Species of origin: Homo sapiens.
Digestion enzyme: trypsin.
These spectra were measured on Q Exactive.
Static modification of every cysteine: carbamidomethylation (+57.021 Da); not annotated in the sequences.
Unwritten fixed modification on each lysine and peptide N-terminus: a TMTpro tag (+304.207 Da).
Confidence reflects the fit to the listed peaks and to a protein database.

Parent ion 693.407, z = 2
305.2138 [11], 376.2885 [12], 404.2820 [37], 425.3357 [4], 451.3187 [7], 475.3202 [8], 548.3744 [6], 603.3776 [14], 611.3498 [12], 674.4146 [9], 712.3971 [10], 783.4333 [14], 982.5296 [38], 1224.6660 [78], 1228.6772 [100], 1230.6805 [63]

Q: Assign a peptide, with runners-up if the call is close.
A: VAQATCK
Match confidence: 99%

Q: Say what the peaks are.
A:
tag ion 305.2138
a1 376.2885
b1 404.2820
y1 451.3187
b2 475.3202
b3 603.3776
y2 611.3498
b4 674.4146
y3 712.3971
y4 783.4333
y6 982.5296